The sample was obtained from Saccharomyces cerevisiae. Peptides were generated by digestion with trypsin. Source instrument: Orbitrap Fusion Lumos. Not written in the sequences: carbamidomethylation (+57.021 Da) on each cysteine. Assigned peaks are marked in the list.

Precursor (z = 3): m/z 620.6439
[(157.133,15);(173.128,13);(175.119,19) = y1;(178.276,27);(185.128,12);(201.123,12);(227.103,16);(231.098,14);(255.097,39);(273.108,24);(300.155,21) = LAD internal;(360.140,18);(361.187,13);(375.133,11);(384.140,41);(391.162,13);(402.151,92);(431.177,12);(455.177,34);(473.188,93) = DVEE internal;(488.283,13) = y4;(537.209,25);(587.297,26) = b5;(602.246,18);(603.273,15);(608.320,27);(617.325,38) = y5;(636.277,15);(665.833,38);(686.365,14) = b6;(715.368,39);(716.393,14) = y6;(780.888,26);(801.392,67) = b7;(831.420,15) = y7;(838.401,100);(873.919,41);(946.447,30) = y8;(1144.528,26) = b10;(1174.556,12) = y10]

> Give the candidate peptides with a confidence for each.
RLADMVDIDDVEEALR, firm

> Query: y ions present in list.
y1, y4, y5, y6, y7, y8 and y10.

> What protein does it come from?
DNA replication licensing factor MCM7 (MCM7, P38132), residues 703 to 718.